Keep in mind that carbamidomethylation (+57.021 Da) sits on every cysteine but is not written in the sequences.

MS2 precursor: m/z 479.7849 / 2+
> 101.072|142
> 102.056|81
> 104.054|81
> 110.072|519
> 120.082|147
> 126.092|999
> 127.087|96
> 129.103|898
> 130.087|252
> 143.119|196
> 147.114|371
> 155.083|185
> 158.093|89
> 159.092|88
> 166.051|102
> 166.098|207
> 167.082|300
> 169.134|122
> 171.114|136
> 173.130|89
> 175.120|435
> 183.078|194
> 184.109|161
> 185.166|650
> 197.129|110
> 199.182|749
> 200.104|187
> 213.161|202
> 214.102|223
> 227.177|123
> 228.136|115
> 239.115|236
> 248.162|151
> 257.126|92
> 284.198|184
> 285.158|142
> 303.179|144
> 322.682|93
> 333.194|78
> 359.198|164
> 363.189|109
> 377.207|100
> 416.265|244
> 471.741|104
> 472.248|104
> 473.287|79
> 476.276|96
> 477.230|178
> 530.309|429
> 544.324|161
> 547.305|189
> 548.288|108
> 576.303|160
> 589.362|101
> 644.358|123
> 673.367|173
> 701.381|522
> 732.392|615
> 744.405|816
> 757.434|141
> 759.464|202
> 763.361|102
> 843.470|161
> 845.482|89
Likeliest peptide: LIGVVNSEK 0.98
Calculated mass: 957.5495 Da | Precursor error: +6.0 ppm | Explained intensity: 26% | Backbone bonds with an ion: 7 of 8 | Protein match: Mitochondrial transcription factor 1 (CAALFM_C202120WA, Q5ALP7) | Organism: Candida albicans | Measured neutral mass: 957.555 Da | Residues the ladder does not order: S7-E8
Interpreted peaks: 147.114 is y1, 363.189 is y3, 477.230 is y4, 576.303 is y5, 732.392 is y7, 845.482 is y8, 227.177 is b2, 284.198 is b3, 129.103 is y1-H2O, 130.087 is y1-NH3, 199.182 is a2, 102.056 is imm. E
Likely interfering peptide: QMGPMIQR (2+, m/z 480.74): 175.120 is y1, 303.179 is y2, 416.265 is y3, 547.305 is y4, 644.358 is y5, 701.381 is y6

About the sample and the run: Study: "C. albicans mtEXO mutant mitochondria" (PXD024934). The specimen is from Candida albicans. Experimental condition: material: isolated mitochondria; extract: FASP trypsin digest. Cleavage enzyme: trypsin. Instrument: LTQ Orbitrap Elite (fragmentation by HCD).